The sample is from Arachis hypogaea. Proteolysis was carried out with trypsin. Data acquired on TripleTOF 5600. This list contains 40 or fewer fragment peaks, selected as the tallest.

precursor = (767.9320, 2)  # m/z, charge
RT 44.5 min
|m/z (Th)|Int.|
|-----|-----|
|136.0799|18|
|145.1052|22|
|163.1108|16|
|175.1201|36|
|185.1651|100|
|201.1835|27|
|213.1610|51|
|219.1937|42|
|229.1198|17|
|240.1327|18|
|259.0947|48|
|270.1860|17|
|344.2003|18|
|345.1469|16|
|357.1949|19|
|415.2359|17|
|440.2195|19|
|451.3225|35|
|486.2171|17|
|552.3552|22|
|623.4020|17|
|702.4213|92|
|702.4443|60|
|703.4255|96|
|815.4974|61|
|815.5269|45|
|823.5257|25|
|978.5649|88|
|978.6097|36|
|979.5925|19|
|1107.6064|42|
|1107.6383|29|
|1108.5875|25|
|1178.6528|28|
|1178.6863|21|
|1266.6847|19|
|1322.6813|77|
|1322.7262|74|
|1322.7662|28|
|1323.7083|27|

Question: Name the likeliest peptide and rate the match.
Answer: VLGSAEYLPVFALR
Posterior probability: 99%
Competing matches: none found

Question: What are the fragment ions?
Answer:
mz,ion
175.1201,y1
185.1651,a2
213.1610,b2
270.1860,b3
344.2003,int. PVF
415.2359,int. PVFA
702.4213,y6
815.5269,y7
978.5649,y8
1107.6064,y9
1178.6528,y10
1322.7262,y12

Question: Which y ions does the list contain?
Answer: y1, y6, y7, y8, y9, y10 and y12.